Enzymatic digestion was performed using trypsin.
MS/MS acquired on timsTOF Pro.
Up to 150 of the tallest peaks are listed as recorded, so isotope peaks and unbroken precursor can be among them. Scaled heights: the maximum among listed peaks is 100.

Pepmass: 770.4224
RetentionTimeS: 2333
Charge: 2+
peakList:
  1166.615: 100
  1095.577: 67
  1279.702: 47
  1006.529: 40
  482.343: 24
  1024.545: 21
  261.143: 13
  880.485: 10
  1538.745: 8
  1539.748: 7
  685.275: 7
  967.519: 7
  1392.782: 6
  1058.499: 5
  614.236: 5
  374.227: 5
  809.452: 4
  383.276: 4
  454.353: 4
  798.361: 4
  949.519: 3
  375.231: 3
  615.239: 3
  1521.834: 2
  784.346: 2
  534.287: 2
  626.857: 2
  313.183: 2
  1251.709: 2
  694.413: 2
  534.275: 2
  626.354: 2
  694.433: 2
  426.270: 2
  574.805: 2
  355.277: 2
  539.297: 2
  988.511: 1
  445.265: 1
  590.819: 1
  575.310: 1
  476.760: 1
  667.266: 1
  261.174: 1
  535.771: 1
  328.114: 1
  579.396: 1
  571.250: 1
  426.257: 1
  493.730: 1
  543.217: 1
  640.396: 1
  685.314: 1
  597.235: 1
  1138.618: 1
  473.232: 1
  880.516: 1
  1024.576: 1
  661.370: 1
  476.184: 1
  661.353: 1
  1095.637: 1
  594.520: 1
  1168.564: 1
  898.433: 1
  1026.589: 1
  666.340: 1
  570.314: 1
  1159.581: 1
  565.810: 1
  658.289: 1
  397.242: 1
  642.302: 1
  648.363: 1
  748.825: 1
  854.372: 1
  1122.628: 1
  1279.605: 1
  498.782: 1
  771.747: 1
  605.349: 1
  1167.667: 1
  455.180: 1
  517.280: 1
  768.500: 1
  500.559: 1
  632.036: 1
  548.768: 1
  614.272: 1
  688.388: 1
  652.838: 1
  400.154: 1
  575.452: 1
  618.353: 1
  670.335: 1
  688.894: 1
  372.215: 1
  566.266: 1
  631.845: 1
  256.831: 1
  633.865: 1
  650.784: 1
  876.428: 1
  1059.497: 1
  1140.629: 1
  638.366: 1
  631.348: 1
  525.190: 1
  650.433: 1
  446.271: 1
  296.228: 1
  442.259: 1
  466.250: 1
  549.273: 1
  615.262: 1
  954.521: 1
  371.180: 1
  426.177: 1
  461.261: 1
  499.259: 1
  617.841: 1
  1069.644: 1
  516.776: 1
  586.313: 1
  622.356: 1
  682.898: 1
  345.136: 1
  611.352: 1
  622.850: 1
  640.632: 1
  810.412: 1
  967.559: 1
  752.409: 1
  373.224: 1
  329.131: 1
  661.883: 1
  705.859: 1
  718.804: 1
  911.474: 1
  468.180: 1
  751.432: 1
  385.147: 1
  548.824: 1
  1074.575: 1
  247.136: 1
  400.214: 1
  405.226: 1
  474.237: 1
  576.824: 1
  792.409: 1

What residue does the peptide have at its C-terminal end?
Glutamate, symbol E.

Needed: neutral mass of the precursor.
M = (m/z − 1.00728) × 2 = 1538.830 Da.

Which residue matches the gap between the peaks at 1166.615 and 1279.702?
That is a gap of 113.087, so it matches leucine or isoleucine (L/I) (residue mass 113.084).

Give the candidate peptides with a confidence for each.
1) RLIVPDDASGAAIIE: 99%

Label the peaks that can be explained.
y2+ = 261.143, y3+ = 374.227, y4+ = 445.265, y11+ = 1058.499, b3+ = 383.276, b4+ = 482.343, b5+ = 579.396, b7+ = 809.452, b7++ = 405.226, b8+ = 880.485, b9+ = 967.519, b10+ = 1024.545, b11+ = 1095.577, b12+ = 1166.615, b13+ = 1279.702, b14+ = 1392.782, b10-H2O+ = 1006.529, b12-H2O++ = 574.805, b13-H2O++ = 631.348, b13-NH3++ = 631.845, b14-NH3++ = 688.388, a3+ = 355.277, a12+ = 1138.618, a13+ = 1251.709, internal PDD = 328.114, y4+ M+1 = 446.271, b12-H2O++ M+1 = 575.310, b14-NH3++ M+1 = 688.894, y11+ M+1 = 1059.497

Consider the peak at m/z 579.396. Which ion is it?
At m/z 579.396 the ion is b5+, which denotes the first 5 residues (RLIVP), charge 1+.